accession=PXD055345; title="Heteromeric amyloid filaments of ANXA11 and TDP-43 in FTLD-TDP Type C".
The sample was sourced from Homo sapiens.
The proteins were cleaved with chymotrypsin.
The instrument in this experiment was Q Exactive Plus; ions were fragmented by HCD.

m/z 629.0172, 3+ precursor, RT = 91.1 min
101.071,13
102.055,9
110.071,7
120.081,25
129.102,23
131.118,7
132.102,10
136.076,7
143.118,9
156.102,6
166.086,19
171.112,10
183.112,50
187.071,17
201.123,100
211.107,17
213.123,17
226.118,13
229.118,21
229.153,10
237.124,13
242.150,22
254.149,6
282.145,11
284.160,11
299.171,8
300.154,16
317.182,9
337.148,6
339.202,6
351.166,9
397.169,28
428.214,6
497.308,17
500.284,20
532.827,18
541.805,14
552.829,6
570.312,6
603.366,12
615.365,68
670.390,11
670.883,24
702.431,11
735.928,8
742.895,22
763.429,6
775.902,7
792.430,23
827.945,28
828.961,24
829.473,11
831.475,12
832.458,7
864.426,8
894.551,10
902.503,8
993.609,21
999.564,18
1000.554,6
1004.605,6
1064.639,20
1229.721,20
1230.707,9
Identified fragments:
a2: 201.123
y11^2: 615.365
b4-H2O: 397.169
immonium F: 120.081
y12-NH3^2: 670.883
y15^2: 828.961
internal-LQ: 242.150
b2: 229.118
y11: 1229.721
y1: 166.086
b2-H2O: 211.107
internal-AD: 187.071
b3: 300.154
internal-QP: 226.118
immonium Q: 101.071
y2: 237.124
b3-H2O: 282.145
y12-H2O^2: 670.390
internal-VA: 171.112
internal-VA-CO: 143.118
a1: 102.055
y13^2: 735.928
internal-LQP: 339.202
y7: 763.429
y9: 1004.605
internal-ADLQ: 428.214
Best candidate: EVADLQPQLKIDKAVAF
Probability correct: 0.99
Competing matches: nothing close
Modified residues: none
Chemical formula: C86H141N21O26
Error: -3.1 ppm
Share of listed intensity explained: 51%
Bonds covered: 8 of 16
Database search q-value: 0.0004
From protein: Cytochrome b-c1 complex subunit 2, mitochondrial (UQCRC2, P22695)
Taxon: Homo sapiens
Precursor neutral mass: 1884.030 Da